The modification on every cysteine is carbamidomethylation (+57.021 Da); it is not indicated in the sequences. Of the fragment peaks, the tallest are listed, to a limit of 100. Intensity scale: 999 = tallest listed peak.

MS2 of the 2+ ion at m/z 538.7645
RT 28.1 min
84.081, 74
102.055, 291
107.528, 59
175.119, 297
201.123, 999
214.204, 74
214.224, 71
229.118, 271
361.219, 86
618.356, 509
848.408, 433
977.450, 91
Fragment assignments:
- a2+, 201.123
- y6+, 618.356
- y8+, 848.408
- y1+, 175.119
- imm(E), 102.055
- b2+, 229.118
- y9+, 977.450
- y3+, 361.219
Call: VEDDGTVSVR
Estimated confidence: 99%
Mods: none; Calculated mass: 1075.5146 Da; Error: -0.1 ppm; Bonds covered: 5 of 9; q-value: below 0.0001; Order not fixed by the main ion series: G5-V7, S8-V9

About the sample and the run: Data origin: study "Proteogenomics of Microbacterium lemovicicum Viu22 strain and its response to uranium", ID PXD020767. The sample was sourced from Microbacterium sp. LEw-1055. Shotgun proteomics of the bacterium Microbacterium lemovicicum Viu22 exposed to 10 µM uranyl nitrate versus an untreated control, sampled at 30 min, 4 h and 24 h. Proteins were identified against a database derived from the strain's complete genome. Experimental condition: strain: Viu22. enzyme=trypsin. Instrument | Q Exactive HF.